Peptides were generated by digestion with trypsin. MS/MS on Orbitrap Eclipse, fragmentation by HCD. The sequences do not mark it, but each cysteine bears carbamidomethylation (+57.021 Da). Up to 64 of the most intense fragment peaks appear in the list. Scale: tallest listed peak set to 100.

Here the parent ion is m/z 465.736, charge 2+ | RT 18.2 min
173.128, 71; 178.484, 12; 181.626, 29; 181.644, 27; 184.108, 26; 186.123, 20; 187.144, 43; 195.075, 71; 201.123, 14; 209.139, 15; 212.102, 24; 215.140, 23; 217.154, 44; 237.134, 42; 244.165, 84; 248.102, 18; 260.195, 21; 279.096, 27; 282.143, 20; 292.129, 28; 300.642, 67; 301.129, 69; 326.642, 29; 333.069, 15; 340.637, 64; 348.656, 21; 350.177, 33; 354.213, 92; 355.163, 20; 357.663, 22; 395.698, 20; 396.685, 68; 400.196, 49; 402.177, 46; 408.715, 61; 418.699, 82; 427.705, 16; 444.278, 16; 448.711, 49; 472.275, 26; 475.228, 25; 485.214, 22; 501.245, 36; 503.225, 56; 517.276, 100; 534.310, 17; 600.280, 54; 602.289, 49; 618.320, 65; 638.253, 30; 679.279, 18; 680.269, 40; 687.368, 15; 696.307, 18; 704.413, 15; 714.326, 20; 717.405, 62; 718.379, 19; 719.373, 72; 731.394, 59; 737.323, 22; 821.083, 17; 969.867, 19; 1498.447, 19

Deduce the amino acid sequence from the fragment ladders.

Precursor (2+) at m/z 465.736: neutral mass 929.457 Da.

y ions in order from the C-terminus, measured from water plus a proton (19.018):
y2 217.154: +198.136 = maybe V + V
y3 354.213: +137.059 = H
y4 517.276: +163.063 = Y
y5 618.320: +101.044 = T
y6 719.373: +101.053 = T
What is left from the last y ion to MH+: 211.09 = perhaps N + P (order unknown)

b-ion ladder, read starting at the N-terminus, from a single proton (1.007):
b2 212.102: +211.095 = perhaps N + P (order unknown)
b? 714.326: +502.224 = a stretch that the mass alone does not identify
Remainder from the last b ion to MH+ minus water: 198.13 = maybe V + V

What the steps support is [211.095]TTYH[198.136]; they leave the rest open.

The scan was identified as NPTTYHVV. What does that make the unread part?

The gap of 211.095 is NP, calculated 211.096.
The gap of 198.136 is VV, calculated 198.137.
Whole peptide: calculated 929.461 Da, measured 929.457.

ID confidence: confident, 99%
Matched peaks: y4 at 517.276 | y3 at 354.213 | y6 at 719.373 | b2-NH3 at 195.075 | y5 at 618.320 | y7++ at 408.715 | int. TTYH at 503.225 | int. PTTYH at 600.280 | int. YHV at 400.196 | int. TYH at 402.177 | y2 at 217.154 | int. TYHV at 501.245 | a2 at 184.108 | b2 at 212.102 | b6++ at 357.663 | b6-H2O++ at 348.656 | b6 at 714.326 | b6-H2O at 696.307